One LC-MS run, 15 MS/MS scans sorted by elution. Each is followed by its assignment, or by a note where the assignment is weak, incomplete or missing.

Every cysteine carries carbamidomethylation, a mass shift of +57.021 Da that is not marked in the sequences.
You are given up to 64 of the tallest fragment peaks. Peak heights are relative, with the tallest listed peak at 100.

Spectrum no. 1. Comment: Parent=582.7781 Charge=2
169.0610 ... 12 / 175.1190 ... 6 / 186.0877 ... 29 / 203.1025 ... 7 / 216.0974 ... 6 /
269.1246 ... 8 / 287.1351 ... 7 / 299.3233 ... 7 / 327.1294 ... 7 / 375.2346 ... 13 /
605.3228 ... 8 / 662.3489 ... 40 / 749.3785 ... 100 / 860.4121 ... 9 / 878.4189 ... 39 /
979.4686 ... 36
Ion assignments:
y1 +R	175.1190
y3 +SI	375.2346
y5 +TE	605.3228
y6 +G	662.3489
y7 +S	749.3785
y8 +E	878.4189
y9 +T	979.4686
b2 +AN	186.0877
b3 +T	287.1351
y8-H2O	860.4121
b2-NH3	169.0610
b3-H2O	269.1246
int(NT)	216.0974
Shortlist: {"ANTESGTESIR": "almost certain"}
Molecular formula: C45H77N15O21; Calculated mass: 1163.5418 Da; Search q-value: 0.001; Observed mass: 1163.542 Da

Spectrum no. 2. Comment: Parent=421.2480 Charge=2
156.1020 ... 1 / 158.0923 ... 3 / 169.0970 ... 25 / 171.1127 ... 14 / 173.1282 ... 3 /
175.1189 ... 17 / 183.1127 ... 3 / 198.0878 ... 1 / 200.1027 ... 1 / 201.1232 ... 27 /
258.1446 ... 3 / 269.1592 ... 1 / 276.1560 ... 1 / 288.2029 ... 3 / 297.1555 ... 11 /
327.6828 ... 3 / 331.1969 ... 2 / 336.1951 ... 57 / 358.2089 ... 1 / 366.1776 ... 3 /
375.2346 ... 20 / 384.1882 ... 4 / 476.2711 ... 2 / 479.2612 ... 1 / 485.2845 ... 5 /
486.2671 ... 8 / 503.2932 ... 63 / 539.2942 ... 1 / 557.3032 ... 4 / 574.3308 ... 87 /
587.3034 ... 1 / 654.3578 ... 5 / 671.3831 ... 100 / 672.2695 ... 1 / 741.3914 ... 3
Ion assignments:
y1 +R	175.1189
y2 +L	288.2029
y3 +S	375.2346
y5 +GA	503.2932
y6 +A	574.3308
y7 +P	671.3831
y7^2	336.1951
b2 +LG	171.1127
y1-NH3	158.0923
y3-NH3	358.2089
y5-H2O	485.2845
y5-NH3	486.2671
y6-NH3	557.3032
y7-NH3	654.3578
y7-NH3^2	327.6828
int(PA)	169.0970
int(SL-CO)	173.1282
int(SL-H2O)	183.1127
int(AGA)	200.1027
int(SL)	201.1232
int(PAGA)	297.1555
int(PAGAS)	384.1882
Shortlist: {"LGPAGASLR": "highly likely"}
Molecular formula: C36H64N12O11; Calculated mass: 840.4818 Da; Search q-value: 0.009; Observed mass: 840.481 Da

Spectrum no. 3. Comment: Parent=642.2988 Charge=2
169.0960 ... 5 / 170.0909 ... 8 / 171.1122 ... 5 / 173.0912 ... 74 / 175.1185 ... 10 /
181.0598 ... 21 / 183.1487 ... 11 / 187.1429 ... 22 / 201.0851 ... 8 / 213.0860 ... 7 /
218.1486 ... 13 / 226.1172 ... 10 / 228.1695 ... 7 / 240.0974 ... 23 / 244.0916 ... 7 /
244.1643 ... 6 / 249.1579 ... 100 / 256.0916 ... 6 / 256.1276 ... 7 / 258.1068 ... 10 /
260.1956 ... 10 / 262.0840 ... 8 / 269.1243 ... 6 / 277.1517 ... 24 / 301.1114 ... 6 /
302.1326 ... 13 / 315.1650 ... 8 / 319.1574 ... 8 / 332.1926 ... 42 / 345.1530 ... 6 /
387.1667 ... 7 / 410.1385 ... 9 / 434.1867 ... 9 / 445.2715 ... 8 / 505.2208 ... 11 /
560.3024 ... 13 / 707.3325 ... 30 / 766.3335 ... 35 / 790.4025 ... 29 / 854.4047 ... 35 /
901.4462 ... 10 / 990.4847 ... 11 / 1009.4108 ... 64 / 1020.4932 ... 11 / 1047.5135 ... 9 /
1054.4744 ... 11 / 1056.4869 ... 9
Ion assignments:
y2 +AK	218.1486
y3 +N	332.1926
y4 +I	445.2715
y5 +D	560.3024
y6 +M[Oxidation]	707.3325
y7 +F	854.4047
b2 +TA	173.0912
b3 +E	302.1326
y3-NH3	315.1650
y7-CH4SO	790.4025
int(FM[Oxidation]D)	410.1385
Shortlist: {"TAEQFM[Oxidation]DINAK": "almost certain"}
Molecular formula: C54H86N14O20S; Calculated mass: 1282.5864 Da; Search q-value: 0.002; Observed mass: 1282.583 Da

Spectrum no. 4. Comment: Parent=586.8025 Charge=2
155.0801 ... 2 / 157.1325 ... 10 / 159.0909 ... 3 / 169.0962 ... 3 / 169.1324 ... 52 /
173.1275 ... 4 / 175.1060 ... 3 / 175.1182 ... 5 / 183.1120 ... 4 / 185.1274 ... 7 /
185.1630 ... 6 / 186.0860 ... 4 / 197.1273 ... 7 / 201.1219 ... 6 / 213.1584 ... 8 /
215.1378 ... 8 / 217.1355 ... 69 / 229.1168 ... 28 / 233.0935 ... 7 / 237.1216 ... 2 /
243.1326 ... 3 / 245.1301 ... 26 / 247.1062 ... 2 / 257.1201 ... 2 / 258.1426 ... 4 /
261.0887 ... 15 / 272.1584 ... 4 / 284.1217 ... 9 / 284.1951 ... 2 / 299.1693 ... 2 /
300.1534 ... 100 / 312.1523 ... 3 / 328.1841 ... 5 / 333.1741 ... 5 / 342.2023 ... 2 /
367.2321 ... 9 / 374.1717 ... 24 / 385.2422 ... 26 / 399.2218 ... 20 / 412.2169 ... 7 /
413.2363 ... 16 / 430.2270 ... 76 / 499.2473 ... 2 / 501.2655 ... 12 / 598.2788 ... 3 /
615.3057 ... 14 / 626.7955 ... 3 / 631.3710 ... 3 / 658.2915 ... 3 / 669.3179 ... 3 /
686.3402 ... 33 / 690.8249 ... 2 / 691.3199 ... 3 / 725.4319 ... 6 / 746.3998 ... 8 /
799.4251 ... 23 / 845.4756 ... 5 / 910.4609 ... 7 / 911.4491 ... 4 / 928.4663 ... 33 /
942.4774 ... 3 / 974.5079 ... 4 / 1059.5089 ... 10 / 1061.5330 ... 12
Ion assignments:
y3 +GEK	333.1741
y4 +P	430.2270
y5 +A	501.2655
y6 +N	615.3057
y7 +A	686.3402
y8 +L	799.4251
y9 +E	928.4663
y10 +M	1059.5089
b2 +IM	245.1301
b3 +E	374.1717
y2-H2O	258.1426
y4-H2O	412.2169
y6-NH3	598.2788
y7-NH3	669.3179
y9-H2O	910.4609
y9-NH3	911.4491
a2	217.1355
int(PG)	155.0801
int(LA-CO)	157.1325
int(AP)	169.0962
int(LA)	185.1274
int(AN)	186.0860
int(EL-CO)	215.1378
int(ME-CO)	233.0935
int(EL)	243.1326
int(ANA)	257.1201
int(ME)	261.0887
int(PGE)	284.1217
int(LAN)	299.1693
Shortlist: {"IMELANAPGEK": "almost certain"}
Molecular formula: C50H85N13O17S; Calculated mass: 1171.5907 Da; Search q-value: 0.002; Observed mass: 1171.590 Da

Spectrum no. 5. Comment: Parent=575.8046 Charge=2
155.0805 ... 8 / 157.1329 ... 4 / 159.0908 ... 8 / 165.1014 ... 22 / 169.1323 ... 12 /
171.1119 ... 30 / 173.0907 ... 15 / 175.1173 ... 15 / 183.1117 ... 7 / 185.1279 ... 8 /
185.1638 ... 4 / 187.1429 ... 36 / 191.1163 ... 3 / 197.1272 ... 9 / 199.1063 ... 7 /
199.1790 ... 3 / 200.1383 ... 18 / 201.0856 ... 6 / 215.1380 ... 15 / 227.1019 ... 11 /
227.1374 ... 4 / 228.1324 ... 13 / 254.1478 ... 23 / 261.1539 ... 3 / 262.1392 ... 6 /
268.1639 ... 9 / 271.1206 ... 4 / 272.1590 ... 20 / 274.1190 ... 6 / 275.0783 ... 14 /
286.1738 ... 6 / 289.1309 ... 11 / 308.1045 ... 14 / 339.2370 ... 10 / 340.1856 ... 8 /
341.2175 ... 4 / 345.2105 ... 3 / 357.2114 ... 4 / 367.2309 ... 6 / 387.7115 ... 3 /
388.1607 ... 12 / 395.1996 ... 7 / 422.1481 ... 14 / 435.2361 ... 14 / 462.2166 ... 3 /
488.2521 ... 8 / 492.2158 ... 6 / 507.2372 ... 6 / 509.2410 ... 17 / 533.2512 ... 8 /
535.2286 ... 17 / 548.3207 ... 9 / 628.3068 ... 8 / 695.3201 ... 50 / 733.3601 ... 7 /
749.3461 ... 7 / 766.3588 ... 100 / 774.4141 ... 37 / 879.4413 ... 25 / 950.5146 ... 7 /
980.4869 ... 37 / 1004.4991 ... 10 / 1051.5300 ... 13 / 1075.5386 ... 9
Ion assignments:
y1 +R	175.1173
y3 +GY	395.1996
y4 +N	509.2410
y5 +W	695.3201
y6 +A	766.3588
y7 +I	879.4413
y8 +T	980.4869
y9 +A	1051.5300
b2 +VA	171.1119
b3 +T	272.1590
y4-NH3	492.2158
b3-H2O	254.1478
b4-H2O	367.2309
int(AT-H2O)	155.0805
int(IA-CO)	157.1329
int(AT)	173.0907
int(IA)	185.1279
int(TI-CO)	187.1429
int(TI-H2O)	197.1272
int(TI)	215.1380
int(ATI-H2O)	268.1639
int(ATI)	286.1738
int(ATIA)	357.2114
Imm-W	159.0908
Shortlist: {"VATIAWNGYR": "almost certain"}
Molecular formula: C53H79N15O14; Calculated mass: 1149.5931 Da; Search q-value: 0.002; Observed mass: 1149.595 Da

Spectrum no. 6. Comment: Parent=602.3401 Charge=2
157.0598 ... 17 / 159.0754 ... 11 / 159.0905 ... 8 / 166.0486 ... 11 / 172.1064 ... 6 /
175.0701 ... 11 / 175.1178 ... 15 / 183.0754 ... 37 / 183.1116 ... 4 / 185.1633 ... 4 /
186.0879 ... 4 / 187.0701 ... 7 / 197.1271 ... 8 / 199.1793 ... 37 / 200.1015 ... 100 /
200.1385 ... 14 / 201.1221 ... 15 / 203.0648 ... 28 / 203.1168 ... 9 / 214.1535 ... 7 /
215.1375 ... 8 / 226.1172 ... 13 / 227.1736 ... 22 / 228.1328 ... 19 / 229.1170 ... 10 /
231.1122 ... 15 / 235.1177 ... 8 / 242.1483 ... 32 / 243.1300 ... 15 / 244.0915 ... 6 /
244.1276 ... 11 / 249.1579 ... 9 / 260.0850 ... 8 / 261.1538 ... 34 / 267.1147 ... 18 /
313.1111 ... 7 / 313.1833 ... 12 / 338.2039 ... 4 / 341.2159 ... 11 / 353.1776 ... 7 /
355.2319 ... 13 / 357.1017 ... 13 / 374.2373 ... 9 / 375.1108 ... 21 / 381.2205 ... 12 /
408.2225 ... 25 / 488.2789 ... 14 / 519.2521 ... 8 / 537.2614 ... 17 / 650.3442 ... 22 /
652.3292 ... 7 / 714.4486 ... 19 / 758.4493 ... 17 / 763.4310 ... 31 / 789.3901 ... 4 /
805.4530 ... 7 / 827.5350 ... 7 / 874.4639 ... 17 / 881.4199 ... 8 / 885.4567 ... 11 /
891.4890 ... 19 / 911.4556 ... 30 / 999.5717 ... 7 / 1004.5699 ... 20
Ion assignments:
y2 +NK	261.1538
y3 +F	408.2225
y4 +E	537.2614
y5 +I	650.3442
y6 +I	763.4310
y7 +Q	891.4890
y8 +I	1004.5699
b2 +AQ	200.1015
b3 +I	313.1833
y2-NH3	244.1276
y4-H2O	519.2521
y7-NH3	874.4639
b2-NH3	183.0754
a2	172.1064
int(IQI)	355.2319
Shortlist: {"AQIQIIEFNK": "almost certain"}
Molecular formula: C55H90N14O16; Calculated mass: 1202.6659 Da; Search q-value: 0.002; Observed mass: 1202.666 Da

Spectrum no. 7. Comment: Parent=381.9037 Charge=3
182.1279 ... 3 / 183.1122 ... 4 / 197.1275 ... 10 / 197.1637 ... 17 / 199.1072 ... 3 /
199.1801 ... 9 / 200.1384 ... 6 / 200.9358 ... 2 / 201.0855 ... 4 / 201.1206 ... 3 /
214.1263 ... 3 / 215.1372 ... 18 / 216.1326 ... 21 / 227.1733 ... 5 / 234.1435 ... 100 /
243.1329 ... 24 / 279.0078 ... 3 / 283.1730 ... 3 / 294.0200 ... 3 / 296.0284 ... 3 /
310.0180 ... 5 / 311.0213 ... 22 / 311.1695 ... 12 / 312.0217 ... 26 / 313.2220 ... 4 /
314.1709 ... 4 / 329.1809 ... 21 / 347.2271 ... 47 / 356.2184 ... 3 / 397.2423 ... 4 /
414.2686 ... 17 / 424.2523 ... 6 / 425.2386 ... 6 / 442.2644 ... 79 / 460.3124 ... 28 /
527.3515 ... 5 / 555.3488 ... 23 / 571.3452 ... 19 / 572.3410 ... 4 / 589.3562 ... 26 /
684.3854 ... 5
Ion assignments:
y2 +SK	234.1435
y3 +L	347.2271
y4 +L	460.3124
y5 +E	589.3562
b2 +KA	200.1384
b3 +E	329.1809
b4 +L	442.2644
b5 +I	555.3488
b6 +E	684.3854
y2-H2O	216.1326
y5-H2O	571.3452
b2-H2O	182.1279
b2-NH3	183.1122
b3-H2O	311.1695
b4-H2O	424.2523
b4-NH3	425.2386
a4	414.2686
a5	527.3515
int(LI-CO)	199.1801
int(AE)	201.0855
int(LS)	201.1206
int(EL-CO)	215.1372
int(LI)	227.1733
int(EL)	243.1329
int(AEL)	314.1709
int(ELI)	356.2184
Shortlist: {"KAELIELLSK": "almost certain"}
Molecular formula: C52H94N12O16; Calculated mass: 1142.6911 Da; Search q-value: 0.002; Observed mass: 1142.689 Da

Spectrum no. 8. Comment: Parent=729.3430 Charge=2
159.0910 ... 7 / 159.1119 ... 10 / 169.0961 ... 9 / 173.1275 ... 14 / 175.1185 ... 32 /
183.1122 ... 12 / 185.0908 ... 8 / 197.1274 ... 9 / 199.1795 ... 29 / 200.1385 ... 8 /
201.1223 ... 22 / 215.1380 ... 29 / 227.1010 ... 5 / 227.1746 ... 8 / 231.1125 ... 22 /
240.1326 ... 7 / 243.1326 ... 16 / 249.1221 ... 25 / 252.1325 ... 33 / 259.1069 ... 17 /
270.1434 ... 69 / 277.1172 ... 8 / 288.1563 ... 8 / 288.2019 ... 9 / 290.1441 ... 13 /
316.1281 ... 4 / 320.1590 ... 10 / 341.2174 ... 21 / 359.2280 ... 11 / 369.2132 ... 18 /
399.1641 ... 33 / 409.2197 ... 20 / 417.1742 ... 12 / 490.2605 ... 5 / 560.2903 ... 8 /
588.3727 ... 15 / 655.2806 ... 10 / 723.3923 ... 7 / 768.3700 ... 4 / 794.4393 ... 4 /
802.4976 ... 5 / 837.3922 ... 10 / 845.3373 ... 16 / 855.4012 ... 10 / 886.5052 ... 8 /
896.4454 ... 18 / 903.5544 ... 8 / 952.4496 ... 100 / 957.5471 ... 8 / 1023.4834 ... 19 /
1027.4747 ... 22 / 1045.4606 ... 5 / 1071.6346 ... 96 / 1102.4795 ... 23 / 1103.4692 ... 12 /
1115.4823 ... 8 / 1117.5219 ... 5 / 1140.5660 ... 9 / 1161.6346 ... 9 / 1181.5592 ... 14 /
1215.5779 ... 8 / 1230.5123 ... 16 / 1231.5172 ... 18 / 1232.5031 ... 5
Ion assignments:
y1 +R	175.1185
y3 +YA	409.2197
y5 +MD	655.2806
y6 +I	768.3700
y7 +S	855.4012
y8 +P	952.4496
y9 +A	1023.4834
y11 +GT	1181.5592
b2 +EF	277.1172
y7-H2O	837.3922
b2-H2O	259.1069
b3-H2O	316.1281
b4-H2O	417.1742
a2	249.1221
int(TAP-H2O)	252.1325
int(TAP)	270.1434
int(APSI)	369.2132
Shortlist: {"EFGTAPSIMDYAR": "almost certain"}
Molecular formula: C64H96N16O21S; Calculated mass: 1456.6657 Da; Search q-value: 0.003; Observed mass: 1456.671 Da

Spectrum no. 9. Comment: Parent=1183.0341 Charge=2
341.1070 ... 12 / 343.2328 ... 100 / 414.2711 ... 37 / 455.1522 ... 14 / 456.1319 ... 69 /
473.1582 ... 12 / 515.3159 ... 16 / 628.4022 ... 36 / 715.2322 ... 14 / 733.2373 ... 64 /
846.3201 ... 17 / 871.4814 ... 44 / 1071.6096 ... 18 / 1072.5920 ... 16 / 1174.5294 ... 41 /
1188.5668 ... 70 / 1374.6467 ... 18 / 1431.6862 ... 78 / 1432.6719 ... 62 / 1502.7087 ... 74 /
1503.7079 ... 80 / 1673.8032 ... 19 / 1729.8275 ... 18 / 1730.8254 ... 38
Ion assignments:
y3 +PVK	343.2328
y4 +A	414.2711
y5 +T	515.3159
y6 +I	628.4022
y9 +GAD	871.4814
y12 +SDD	1188.5668
y13 +W	1374.6467
y14 +G	1431.6862
y15 +A	1502.7087
y18 +GGI	1729.8275
b5	473.1582
b4-NH3	341.1070
b5-H2O	455.1522
b5-NH3	456.1319
b8-NH3	733.2373
b9-NH3	846.3201
precursor-NH3^2	1174.5294
y15+i	1503.7079
Shortlist: {"QGDGDYGGIAGWSDDGADITAPVK": "highly likely"}
Molecular formula: C101H149N27O39; Calculated mass: 2364.0506 Da; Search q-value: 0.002; Observed mass: 2364.054 Da

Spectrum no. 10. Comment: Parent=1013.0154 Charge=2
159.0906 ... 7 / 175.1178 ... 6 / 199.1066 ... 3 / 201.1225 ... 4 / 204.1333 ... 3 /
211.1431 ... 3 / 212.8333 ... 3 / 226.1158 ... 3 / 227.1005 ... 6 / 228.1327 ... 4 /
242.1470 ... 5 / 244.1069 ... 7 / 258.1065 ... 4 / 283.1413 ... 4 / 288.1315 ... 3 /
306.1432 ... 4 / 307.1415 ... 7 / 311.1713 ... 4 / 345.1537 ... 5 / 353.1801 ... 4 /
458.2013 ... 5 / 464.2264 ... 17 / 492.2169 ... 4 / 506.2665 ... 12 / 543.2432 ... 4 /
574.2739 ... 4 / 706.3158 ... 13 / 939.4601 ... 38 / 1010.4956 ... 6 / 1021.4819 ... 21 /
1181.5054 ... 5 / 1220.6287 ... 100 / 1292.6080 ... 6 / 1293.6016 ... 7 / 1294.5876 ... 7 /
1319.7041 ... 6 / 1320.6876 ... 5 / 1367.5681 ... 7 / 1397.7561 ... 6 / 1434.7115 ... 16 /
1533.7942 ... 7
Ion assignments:
y1 +R	175.1178
y9	939.4601
y10 +A	1010.4956
y12 +PL	1220.6287
y13 +V	1319.7041
y15 +VD	1533.7942
b3 +FTG	306.1432
b4 +W	492.2169
b6 +VD	706.3158
b3-H2O	288.1315
a4	464.2264
int(PL)	211.1431
int(GVA)	228.1327
int(GW)	244.1069
int(TGW)	345.1537
int(GWVD)	458.2013
Imm-W	159.0906
Shortlist: {"FTGWVDVPLAPSGVAESHR": "highly likely"}
Molecular formula: C92H137N25O27; Calculated mass: 2024.0116 Da; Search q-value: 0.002; Observed mass: 2024.016 Da

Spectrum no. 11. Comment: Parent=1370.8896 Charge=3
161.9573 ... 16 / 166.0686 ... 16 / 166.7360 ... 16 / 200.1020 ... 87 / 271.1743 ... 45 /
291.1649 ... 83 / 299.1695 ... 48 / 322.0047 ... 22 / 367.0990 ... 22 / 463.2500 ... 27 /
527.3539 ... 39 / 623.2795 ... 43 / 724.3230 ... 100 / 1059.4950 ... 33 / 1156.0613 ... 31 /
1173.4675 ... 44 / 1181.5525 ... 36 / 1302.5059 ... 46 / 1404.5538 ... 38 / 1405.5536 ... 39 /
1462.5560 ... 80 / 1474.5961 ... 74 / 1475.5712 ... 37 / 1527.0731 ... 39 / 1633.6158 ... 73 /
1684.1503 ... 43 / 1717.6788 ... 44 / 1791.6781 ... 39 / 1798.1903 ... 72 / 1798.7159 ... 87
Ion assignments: none
Shortlist: unknown
Observed mass: 4109.647 Da

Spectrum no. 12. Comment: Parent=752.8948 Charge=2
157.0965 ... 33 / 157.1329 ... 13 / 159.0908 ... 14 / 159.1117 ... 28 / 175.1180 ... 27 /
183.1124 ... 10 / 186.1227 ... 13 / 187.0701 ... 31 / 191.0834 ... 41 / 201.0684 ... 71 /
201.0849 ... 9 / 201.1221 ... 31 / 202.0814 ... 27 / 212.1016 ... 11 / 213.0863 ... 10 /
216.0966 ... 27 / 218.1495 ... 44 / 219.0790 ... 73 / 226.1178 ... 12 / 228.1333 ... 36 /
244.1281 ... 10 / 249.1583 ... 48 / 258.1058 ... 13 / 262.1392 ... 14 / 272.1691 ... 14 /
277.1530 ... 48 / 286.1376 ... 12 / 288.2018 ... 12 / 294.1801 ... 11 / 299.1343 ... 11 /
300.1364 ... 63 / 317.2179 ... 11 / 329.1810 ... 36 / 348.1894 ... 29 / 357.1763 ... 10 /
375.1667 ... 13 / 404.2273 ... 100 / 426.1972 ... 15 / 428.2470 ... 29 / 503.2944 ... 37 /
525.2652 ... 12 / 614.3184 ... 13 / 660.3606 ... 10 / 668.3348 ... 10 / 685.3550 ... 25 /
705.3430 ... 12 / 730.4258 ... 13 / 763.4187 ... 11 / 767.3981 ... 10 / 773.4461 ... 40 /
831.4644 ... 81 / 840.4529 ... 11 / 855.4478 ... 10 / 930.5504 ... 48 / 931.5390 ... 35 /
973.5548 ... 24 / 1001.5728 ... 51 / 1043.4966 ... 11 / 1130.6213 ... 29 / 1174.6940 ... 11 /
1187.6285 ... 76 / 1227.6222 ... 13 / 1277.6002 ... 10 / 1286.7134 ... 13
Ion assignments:
y2 +AK	218.1495
y3 +W	404.2273
y4 +V	503.2944
y6 +NL	730.4258
y7 +T	831.4644
y8 +V	930.5504
y11 +AEG	1187.6285
y12 +V	1286.7134
b2 +MS	219.0790
y2-NH3	201.1221
b2-H2O	201.0684
b3-H2O	300.1364
a2	191.0834
int(GV)	157.0965
int(EG)	187.0701
int(AE)	201.0849
int(TN)	216.0966
int(NL)	228.1333
int(AEG)	258.1058
int(EGV)	286.1376
int(TNL)	329.1810
int(VAEG)	357.1763
int(VTNL)	428.2470
Imm-W	159.0908
Shortlist: {"MSVAEGVTNLVWAK": "almost certain"}
Molecular formula: C67H109N17O20S; Calculated mass: 1503.7755 Da; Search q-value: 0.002; Observed mass: 1503.775 Da

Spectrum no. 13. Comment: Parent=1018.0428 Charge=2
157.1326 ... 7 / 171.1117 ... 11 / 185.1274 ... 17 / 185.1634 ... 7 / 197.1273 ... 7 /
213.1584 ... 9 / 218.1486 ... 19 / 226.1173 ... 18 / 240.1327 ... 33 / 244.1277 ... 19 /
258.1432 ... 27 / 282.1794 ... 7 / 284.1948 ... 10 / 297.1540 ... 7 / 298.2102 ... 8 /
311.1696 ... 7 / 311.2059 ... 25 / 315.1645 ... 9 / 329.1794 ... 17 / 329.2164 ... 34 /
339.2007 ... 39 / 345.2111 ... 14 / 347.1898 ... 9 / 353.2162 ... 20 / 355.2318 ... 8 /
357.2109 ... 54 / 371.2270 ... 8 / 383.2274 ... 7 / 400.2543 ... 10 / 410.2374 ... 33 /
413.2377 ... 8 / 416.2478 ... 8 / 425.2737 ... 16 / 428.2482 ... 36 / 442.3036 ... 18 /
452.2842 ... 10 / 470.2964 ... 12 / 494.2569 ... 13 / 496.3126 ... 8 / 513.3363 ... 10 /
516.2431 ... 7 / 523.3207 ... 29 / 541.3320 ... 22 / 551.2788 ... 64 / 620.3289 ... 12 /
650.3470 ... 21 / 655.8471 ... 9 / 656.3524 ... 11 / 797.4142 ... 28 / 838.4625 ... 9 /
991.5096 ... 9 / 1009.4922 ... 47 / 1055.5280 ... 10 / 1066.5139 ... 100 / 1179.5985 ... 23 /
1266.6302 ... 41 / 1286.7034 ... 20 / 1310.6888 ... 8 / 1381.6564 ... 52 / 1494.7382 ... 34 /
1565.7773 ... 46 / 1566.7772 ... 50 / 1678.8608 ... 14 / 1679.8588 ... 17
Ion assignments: none
Shortlist: none found
Observed mass: 2034.071 Da

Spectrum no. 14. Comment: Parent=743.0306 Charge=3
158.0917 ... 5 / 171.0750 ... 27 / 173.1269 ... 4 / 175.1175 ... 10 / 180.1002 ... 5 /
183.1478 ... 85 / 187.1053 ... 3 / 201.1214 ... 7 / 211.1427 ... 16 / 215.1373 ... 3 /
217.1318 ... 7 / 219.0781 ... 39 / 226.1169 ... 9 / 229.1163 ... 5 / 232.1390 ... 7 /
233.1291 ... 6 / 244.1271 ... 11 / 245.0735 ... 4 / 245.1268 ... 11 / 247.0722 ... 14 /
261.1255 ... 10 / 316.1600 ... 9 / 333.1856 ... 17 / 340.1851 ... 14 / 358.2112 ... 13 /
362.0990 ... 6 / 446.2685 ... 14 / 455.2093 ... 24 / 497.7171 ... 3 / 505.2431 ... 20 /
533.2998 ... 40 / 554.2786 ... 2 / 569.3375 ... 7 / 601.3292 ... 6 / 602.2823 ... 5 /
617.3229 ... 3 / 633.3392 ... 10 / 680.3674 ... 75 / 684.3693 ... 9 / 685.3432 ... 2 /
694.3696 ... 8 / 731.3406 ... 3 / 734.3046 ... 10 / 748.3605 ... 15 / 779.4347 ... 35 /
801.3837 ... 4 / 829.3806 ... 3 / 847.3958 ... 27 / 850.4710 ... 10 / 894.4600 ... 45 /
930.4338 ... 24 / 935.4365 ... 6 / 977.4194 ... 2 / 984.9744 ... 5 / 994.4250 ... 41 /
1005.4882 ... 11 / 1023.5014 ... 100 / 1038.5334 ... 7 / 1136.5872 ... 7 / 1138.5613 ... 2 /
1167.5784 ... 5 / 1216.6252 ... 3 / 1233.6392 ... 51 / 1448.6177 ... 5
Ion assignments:
y1 +R	175.1175
y2 +G	232.1390
y3 +T	333.1856
y4 +I	446.2685
y5 +S	533.2998
y6 +F	680.3674
y7 +V	779.4347
y8 +D	894.4600
y9 +E	1023.5014
y10 +I	1136.5872
y11 +P	1233.6392
y11^2	617.3229
b2 +DM	247.0722
b3 +D	362.0990
b6 +KPF	734.3046
b7 +L	847.3958
b8 +M[Oxidation]	994.4250
b8^2	497.7171
y1-NH3	158.0917
y3-NH3	316.1600
y9-H2O	1005.4882
b7-H2O	829.3806
b8-CH4SO	930.4338
a2	219.0781
int(SI-CO)	173.1269
int(PI-CO)	183.1478
int(SI)	201.1214
int(PI)	211.1427
int(IT)	215.1373
int(PF-CO)	217.1318
int(LM[Oxidation]-CO)	233.1291
int(DK)	244.1271
int(ED)	245.0735
int(PF)	245.1268
int(LM[Oxidation])	261.1255
int(PIE)	340.1851
int(PFL)	358.2112
int(PIED)	455.2093
int(PFLM[Oxidation])	505.2431
int(PIEDV)	554.2786
Shortlist: {"DMDKPFLM[Oxidation]PIEDVFSITGR": "almost certain"}
Molecular formula: C99H155N23O31S2; Calculated mass: 2226.0701 Da; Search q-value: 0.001; Observed mass: 2226.070 Da

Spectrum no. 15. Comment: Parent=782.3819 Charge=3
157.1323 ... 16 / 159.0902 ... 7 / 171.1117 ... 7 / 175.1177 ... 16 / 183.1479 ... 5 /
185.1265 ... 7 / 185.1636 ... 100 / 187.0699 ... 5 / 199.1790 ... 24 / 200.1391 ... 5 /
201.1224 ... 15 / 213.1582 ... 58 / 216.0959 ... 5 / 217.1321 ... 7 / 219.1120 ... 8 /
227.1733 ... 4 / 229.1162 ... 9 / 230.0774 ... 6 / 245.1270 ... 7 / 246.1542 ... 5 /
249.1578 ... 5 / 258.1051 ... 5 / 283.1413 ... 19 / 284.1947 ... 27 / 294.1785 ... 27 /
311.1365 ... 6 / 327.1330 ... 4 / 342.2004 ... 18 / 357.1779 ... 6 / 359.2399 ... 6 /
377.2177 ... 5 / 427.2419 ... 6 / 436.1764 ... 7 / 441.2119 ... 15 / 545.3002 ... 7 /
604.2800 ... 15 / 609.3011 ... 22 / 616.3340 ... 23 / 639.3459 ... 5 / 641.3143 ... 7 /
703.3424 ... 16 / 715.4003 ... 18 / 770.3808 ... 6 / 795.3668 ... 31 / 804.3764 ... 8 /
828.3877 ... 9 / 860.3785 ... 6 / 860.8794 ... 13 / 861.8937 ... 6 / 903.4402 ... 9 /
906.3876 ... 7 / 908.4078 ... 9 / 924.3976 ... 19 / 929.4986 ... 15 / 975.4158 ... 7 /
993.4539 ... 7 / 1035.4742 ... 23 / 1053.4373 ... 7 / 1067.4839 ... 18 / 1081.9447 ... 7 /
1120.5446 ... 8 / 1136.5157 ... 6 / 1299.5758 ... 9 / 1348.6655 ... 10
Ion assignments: none
Shortlist: unidentified
Observed mass: 2344.124 Da

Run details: Protease for the digest: trypsin. The instrument used was Q Exactive.